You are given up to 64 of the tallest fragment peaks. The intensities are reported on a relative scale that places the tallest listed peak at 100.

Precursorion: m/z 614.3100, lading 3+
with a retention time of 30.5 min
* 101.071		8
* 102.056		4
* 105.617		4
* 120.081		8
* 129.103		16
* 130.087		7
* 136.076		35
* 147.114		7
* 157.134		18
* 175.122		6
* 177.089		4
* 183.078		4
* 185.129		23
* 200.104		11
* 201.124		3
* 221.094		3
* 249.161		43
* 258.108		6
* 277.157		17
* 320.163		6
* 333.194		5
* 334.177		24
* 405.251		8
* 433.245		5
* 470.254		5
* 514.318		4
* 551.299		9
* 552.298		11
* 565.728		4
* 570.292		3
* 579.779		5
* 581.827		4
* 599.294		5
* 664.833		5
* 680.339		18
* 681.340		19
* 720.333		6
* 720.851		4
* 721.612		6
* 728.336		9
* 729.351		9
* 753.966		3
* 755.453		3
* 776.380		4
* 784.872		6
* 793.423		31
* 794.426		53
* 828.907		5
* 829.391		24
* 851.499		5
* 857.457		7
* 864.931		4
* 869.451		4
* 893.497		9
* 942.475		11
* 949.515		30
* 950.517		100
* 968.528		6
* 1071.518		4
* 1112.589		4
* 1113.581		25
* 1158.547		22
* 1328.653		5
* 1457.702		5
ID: LAAQEGISELTEEHWK
Estimated confidence: 99%
Error: +4.3 ppm | Matched intensity: 31% | Cleavages seen: 13 of 15 | Observed mass: 1839.908 Da | Residues whose order the peaks leave open: L1-A2, A3-Q4
Ions assigned: immonium Q (101.071) | immonium E (102.056) | y1-H2O (129.103) | y1-NH3 (130.087) | y1 (147.114) | a2 (157.134) | b2 (185.129) | y2 (333.194) | y3 (470.254) | b6 (570.292) | y9++ (579.779) | y4 (599.294) | y11++ (664.833) | y5 (728.336) | y12++ (729.351) | y13-NH3++ (784.872) | y14++ (828.907) | y6 (829.391) | y7 (942.475) | y8 (1071.518) | b11 (1113.581) | y9 (1158.547) | y11 (1328.653) | y12 (1457.702)

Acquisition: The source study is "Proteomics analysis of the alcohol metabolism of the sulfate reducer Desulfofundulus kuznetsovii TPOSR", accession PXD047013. Taxon: Desulfofundulus sp. TPOSR. Sample conditions: strain: TPOSR (DSM 110707); genome: GCF_011393055.1; material: cells; treatment: lactate (20 mM) as electron donor; time: mid-exponential phase. Proteins were proteolysed with trypsin. Fragmentation was carried out by HCD, with Orbitrap Exploris 480 as the instrument.